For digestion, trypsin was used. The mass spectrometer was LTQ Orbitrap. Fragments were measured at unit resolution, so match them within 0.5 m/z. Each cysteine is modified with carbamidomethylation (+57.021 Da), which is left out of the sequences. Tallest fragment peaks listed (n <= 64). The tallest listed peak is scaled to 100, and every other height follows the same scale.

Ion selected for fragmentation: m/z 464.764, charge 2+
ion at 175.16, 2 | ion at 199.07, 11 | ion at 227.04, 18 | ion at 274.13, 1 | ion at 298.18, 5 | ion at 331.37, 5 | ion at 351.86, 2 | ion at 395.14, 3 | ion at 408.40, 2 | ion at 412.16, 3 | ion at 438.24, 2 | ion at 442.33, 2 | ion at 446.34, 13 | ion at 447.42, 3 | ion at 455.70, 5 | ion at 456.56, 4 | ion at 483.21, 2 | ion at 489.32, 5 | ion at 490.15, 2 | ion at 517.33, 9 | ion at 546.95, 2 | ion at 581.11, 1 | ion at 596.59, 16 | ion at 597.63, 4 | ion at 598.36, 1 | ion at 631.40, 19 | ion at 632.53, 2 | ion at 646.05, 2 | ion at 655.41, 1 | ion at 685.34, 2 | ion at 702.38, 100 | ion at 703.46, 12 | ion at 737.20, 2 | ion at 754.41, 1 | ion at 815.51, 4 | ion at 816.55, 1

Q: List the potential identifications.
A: ILANADGVR
Probability: 0.99

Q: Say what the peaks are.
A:
y1+ 175.16
y3+ 331.37
y4+ 446.34
y5+ 517.33
y6+ 631.40
y7+ 702.38
y8+ 815.51
y8++ 408.40
b2+ 227.04
b3+ 298.18
b4+ 412.16
b7+ 655.41
y7-NH3+ 685.34
b4-NH3+ 395.14
a2+ 199.07
y4+ isotope 447.42
y6+ isotope 632.53
y7+ isotope 703.46
y8+ isotope 816.55

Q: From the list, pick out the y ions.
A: y1, y3, y4, y5, y6, y7 and y8.